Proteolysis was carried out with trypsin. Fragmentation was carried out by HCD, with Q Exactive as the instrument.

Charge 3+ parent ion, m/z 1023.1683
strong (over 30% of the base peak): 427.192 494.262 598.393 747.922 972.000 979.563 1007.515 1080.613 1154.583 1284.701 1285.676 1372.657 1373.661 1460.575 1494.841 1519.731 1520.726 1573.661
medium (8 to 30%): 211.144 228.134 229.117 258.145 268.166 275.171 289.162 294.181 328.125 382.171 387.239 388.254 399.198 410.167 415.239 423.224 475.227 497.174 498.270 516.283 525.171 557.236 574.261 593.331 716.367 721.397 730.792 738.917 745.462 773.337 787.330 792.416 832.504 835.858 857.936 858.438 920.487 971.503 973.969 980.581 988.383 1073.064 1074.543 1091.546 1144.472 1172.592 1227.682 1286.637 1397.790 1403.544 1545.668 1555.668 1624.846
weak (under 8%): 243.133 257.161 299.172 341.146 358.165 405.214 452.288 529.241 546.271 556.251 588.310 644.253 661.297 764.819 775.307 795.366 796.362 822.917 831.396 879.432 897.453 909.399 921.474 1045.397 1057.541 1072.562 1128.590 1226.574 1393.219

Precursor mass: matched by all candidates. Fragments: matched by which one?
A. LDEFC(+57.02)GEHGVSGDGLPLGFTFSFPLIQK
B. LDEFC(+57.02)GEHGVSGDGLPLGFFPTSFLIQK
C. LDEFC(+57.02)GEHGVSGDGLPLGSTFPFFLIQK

A

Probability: 0.99
What each peak is: {"b2": 229.117, "y2-H2O": 257.161, "y2-NH3": 258.145, "internal GLP": 268.166, "y2": 275.171, "b3": 358.165, "y3": 388.254, "internal PLIQ": 452.288, "internal PLGFT": 516.283, "y5": 598.393, "b14++": 730.792, "y13-H2O++": 738.917, "y6": 745.462, "y13++": 747.922, "b15++": 787.330, "y7": 832.504, "b16++": 835.858, "y8": 979.563, "b8": 988.383, "b9": 1045.397, "y9": 1080.613, "b10": 1144.472, "y10": 1227.682, "y11": 1284.701, "y12": 1397.790, "b13": 1403.544, "b14": 1460.575, "y13": 1494.841, "a15": 1545.668, "b15-H2O": 1555.668, "b15": 1573.661}